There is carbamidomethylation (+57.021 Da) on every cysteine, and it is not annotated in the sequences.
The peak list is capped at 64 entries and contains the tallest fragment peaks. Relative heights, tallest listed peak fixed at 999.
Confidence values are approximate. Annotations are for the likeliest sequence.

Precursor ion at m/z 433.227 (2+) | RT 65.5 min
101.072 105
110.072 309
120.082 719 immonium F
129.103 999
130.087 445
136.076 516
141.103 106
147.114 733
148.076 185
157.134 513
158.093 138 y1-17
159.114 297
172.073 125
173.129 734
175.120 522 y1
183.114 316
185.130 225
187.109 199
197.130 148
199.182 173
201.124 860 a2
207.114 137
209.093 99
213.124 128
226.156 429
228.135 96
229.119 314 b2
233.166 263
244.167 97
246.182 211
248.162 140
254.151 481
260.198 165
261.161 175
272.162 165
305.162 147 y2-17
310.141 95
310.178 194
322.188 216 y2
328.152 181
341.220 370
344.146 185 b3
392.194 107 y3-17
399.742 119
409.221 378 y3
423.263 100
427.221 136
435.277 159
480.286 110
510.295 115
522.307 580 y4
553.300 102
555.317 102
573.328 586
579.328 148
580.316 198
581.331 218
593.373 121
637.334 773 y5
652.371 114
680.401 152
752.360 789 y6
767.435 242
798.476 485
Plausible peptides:
- LDDLSFR | secure, 99%
PTMs: none; Bonds covered: 6 of 6; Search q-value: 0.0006; Order not shown by the fragments: none

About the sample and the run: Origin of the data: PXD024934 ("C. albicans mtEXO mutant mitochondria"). The origin of the sample is Candida albicans. Recorded for this sample: material: isolated mitochondria; extract: FASP trypsin digest. Enzymatic digestion was performed using trypsin. Note that the data were acquired on LTQ Orbitrap Elite with HCD fragmentation.